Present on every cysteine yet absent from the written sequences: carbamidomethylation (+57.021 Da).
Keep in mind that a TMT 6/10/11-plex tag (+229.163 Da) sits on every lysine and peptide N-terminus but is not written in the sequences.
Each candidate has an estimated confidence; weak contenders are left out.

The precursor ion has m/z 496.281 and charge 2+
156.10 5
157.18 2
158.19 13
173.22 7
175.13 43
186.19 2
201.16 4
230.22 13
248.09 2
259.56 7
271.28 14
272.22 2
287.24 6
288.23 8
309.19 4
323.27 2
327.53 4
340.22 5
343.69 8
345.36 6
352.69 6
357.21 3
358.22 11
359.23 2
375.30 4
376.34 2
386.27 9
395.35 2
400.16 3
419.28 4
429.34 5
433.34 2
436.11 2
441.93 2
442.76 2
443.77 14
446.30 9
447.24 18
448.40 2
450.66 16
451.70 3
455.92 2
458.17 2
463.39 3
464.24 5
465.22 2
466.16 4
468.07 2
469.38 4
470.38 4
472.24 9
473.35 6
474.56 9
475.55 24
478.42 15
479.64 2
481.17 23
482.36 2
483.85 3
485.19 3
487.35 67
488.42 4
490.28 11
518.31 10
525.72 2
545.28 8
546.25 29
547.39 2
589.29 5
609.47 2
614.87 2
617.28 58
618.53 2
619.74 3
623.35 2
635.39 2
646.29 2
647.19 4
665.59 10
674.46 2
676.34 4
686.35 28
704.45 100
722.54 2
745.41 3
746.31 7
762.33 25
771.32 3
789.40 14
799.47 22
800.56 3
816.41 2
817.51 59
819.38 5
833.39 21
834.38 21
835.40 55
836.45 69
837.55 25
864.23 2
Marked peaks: 175.13 y1, 288.23 y2, 375.30 y3, 446.30 y4, 545.28 y5, 287.24 b1, 447.24 b2, 546.25 b3, 617.28 b4, 704.45 b5, 817.51 b6, 158.19 y1-NH3, 271.28 y2-NH3, 357.21 y3-H2O, 358.22 y3-NH3, 686.35 b5-H2O, 799.47 b6-H2O, 419.28 a2, 518.31 a3, 487.35 precursor-H2O 2+, 359.23 y3-NH3 isotope, 448.40 b2 isotope, 547.39 b3 isotope, 800.56 b6-H2O isotope
Candidates:
#1 GCVASLR (prob. 98%)
Modifications: only the fixed ones
Molecular formula: C38[13C]4H75N12[15N]O12S
Calculated monoisotopic mass: 990.5483 Da
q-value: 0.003
Neutral mass: 990.547 Da

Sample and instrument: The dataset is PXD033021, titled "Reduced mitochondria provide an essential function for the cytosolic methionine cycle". Biological source: Paratrimastix pyriformis. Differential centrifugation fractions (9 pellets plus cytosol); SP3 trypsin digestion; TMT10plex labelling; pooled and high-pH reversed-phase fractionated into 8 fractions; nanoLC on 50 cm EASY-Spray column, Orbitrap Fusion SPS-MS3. Sample conditions: material: cells; tmt channels: differential centrifugation subcellular fractions (LOPIT). Digestion: trypsin. The instrument in this experiment was Orbitrap Fusion; ions were fragmented by CID. Low-resolution MS/MS; allow 0.5 m/z on fragment masses.